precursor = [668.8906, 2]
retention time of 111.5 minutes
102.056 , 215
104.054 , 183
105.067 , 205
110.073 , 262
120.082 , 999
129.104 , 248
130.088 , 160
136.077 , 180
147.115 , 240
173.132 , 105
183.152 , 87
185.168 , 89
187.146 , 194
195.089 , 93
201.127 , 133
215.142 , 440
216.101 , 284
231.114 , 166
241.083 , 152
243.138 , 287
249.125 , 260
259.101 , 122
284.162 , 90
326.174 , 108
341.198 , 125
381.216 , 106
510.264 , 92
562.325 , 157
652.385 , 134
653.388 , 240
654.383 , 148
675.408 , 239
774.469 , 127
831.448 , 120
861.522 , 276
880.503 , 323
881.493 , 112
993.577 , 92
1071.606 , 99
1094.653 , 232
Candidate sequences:
1. LETIC(cam)LLLAYK 99%
PTMs: carbamidomethylation on C5; Explained intensity: 33%; Specificity: one end was not made by the enzyme
Peaks accounted for:
102.056 , 215 E immonium
104.054 , 183 ?
105.067 , 205 ?
110.073 , 262 ?
120.082 , 999 ?
129.104 , 248 y1-H2O
130.088 , 160 y1-NH3
136.077 , 180 Y immonium
147.115 , 240 y1
173.132 , 105 ?
183.152 , 87 ?
185.168 , 89 ?
187.146 , 194 ?
195.089 , 93 ?
201.127 , 133 ?
215.142 , 440 a2
216.101 , 284 ?
231.114 , 166 ?
241.083 , 152 ?
243.138 , 287 b2
249.125 , 260 ?
259.101 , 122 ?
284.162 , 90 ?
326.174 , 108 b3-H2O
341.198 , 125 ?
381.216 , 106 y3
510.264 , 92 ?
562.325 , 157 ?
652.385 , 134 ?
653.388 , 240 ?
654.383 , 148 ?
675.408 , 239 ?
774.469 , 127 ?
831.448 , 120 ?
861.522 , 276 ?
880.503 , 323 y7
881.493 , 112 ?
993.577 , 92 y8
1071.606 , 99 ?
1094.653 , 232 y9

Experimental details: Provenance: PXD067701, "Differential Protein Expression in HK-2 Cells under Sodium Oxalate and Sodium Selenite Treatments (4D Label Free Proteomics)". The sample is from Homo sapiens. The sample: strain: HK-2; material: cells. enzyme=trypsin. How were the spectra acquired? On Q Exactive, using HCD.